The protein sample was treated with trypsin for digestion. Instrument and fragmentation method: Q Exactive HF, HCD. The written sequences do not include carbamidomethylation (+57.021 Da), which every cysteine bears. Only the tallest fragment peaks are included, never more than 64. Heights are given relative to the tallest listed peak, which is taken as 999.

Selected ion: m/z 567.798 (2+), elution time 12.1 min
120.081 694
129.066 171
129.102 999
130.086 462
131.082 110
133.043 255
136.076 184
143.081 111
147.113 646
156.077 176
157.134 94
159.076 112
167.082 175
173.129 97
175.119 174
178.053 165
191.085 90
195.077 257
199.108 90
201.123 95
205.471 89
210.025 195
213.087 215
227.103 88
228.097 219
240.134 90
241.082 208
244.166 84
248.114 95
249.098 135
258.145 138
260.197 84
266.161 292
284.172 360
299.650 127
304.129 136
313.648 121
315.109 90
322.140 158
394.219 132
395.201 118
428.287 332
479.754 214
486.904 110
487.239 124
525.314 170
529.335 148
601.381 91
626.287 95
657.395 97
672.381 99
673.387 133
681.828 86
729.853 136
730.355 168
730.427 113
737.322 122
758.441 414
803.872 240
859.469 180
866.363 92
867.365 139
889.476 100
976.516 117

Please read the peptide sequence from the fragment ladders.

Since the precursor at m/z 567.798 has charge 2+, its neutral mass is 1133.581 Da.

Beginning at water plus a proton (19.018), read the y ions from the C-terminus:
y1 147.113: +128.095 = K
y2 260.197: +113.084 = L/I
y4 428.287: +168.090 = a gap that fits A + P (order open)
y5 529.335: +101.048 = T
y6 657.395: +128.060 = Q
y7 758.441: +101.046 = T
y8 889.476: +131.035 = M
y9 976.516: +87.040 = S
MH+ exceeds the last y ion by 158.07, corresponding to a gap that fits A + S, or G + T (order open)

From these steps alone: [158.07 Da]SMTQT[168.090 Da]LK. Leu and Ile weigh the same, so both are written L.

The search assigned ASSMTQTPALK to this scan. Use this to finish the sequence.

Gap 158.07 -> AS (158.069)
Gap 168.090 -> PA (168.090)
The whole peptide comes to 1133.575 Da, against 1133.581 measured.

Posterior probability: 99%
Fragment annotation:
mz,ion
147.113,y1+ +K
260.197,y2+ +L
428.287,y4+ +PA
529.335,y5+ +T
657.395,y6+ +Q
758.441,y7+ +T
889.476,y8+ +M
976.516,y9+ +S
159.076,b2+ +AS
129.102,y1-H2O+
130.086,y1-NH3+
479.754,y9-H2O++
228.097,b3-H2O+
131.082,a2+